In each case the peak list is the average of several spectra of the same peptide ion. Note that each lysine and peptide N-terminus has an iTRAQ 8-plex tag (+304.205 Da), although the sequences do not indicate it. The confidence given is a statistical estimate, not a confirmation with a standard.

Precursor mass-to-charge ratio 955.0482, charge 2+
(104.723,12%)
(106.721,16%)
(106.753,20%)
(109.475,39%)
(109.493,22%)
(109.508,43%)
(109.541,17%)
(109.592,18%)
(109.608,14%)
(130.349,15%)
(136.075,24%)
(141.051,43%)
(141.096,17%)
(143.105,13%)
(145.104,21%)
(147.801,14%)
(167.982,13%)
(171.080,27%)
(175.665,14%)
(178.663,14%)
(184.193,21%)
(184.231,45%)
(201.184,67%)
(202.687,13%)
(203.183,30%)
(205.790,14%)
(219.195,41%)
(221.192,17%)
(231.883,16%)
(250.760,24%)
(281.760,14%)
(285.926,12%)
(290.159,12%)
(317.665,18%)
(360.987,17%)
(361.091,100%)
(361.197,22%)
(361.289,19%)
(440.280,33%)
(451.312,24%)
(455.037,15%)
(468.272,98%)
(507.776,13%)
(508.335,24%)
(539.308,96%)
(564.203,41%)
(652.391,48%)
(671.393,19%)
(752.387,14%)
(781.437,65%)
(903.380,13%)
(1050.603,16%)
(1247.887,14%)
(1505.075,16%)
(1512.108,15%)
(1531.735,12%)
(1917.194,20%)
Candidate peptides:
* YALELSSAVYGK | almost certain
Calculated mass: 1908.0818 Da
Protein match: Lipoxygenase 2, chloroplastic (LOX2, P38418)
Position in protein: 617-628
Order taken from the database: L5-V9
Identified fragments:
451.31 y1
508.34 y2
671.39 y3
468.27 b1
539.31 b2
652.39 b3
781.44 b4
440.28 a1
136.08 immonium Y

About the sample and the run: Origin (species): Arabidopsis thaliana. Spectra were acquired by HCD fragmentation.